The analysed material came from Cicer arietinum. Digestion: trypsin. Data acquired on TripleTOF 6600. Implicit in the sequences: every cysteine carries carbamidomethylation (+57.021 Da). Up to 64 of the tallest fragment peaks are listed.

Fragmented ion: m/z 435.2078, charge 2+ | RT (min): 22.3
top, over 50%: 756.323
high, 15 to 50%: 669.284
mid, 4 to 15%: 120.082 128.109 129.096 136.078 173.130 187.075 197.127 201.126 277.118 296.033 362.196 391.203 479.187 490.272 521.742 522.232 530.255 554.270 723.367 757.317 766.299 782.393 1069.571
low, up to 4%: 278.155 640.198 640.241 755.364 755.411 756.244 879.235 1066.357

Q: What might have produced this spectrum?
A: ISDFEMK - probable

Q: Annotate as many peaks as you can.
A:
278.16,y2
554.27,y4
669.28,y5
756.32,y6
201.13,b2
173.13,a2
277.12,FE internal
120.08,imm. F

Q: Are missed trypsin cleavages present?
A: None present.

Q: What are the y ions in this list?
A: y2, y4, y5 and y6.

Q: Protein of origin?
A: DNA sliding clamp PCNA (LOC101508463, A0A1S2Y6L1), residues 111 to 117.

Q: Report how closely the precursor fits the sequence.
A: The calculated m/z comes out at 435.2073, for an error of +1.1 ppm.